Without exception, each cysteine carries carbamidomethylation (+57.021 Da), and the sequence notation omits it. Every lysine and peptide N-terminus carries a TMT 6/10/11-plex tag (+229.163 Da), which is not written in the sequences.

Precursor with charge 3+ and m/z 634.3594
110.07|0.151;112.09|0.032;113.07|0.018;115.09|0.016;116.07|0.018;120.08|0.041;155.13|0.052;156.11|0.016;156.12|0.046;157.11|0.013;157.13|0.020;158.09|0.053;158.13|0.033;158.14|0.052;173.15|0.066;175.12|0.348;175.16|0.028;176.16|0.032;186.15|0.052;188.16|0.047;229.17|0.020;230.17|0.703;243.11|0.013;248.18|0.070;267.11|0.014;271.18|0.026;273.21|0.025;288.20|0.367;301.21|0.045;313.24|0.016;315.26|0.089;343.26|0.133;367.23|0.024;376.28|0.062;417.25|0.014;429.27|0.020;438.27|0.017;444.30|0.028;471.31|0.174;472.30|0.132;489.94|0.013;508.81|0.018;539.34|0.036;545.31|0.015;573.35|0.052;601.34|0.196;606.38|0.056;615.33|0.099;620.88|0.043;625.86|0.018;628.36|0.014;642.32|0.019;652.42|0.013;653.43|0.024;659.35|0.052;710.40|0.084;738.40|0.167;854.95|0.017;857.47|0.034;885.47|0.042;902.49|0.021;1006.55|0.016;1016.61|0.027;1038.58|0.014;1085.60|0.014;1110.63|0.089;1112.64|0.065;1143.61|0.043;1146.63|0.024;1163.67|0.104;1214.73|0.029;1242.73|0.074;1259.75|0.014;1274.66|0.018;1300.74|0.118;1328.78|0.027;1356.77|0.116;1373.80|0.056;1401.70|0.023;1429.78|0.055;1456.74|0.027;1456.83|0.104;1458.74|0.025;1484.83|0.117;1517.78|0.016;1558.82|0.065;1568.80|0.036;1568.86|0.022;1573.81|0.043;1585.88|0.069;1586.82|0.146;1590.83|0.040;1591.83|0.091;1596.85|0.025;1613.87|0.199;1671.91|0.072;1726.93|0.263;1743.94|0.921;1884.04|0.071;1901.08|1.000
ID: LEEHFKNQELR (confidence 99%)
Mods: only the fixed ones | Elemental formula: C79[13C]8H139N21[15N]2O24 | Theoretical neutral mass: 1900.0572 Da | Bond coverage: 10 of 10 | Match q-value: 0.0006 | Source protein: Importin-5 (IPO5, O00410) | Position in protein: 801-811 | Species: Homo sapiens
Annotated peaks:
* 175.12 = y1 +R
* 288.20 = y2 +L
* 417.25 = y3 +E
* 545.31 = y4 +Q
* 659.35 = y5 +N
* 1016.61 = y6 +K
* 508.81 = y6++
* 1163.67 = y7 +F
* 1300.74 = y8 +H
* 1429.78 = y9 +E
* 1558.82 = y10 +E
* 343.26 = b1 +L
* 472.30 = b2 +E
* 601.34 = b3 +E
* 738.40 = b4 +H
* 885.47 = b5 +F
* 1242.73 = b6 +K
* 1356.77 = b7 +N
* 1484.83 = b8 +Q
* 1613.87 = b9 +E
* 157.11 = y1-H2O
* 158.09 = y1-NH3
* 271.18 = y2-NH3
* 642.32 = y5-NH3
* 1596.85 = b9-NH3
* 315.26 = a1
* 444.30 = a2
* 573.35 = a3
* 710.40 = a4
* 857.47 = a5
* 1214.73 = a6
* 1328.78 = a7
* 1456.83 = a8
* 1585.88 = a9
* 628.36 = parent-H2O+++
* 1901.08 = parent
* 110.07 = imm H
* 112.09 = imm R-NH3
* 120.08 = imm F
* 230.17 = intact tag

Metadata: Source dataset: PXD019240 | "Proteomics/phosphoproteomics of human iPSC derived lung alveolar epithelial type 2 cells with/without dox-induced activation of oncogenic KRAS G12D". Species: Homo sapiens. Sample details: strain: iPSC line with NKX2-1 GFP and SFTPC tdTomato reporters; material: iPSC-derived alveolar epithelial type 2 cells; genotype: doxycycline-inducible KRAS G12D in AAVS1; extract: whole proteome; tmt mix: doxycycline vs vehicle. Proteins were proteolysed with trypsin. Tandem mass spectra were obtained on Q Exactive HF-X. Peaks come from MaxQuant's processed lists, in which most multiply charged fragments are given as 1+.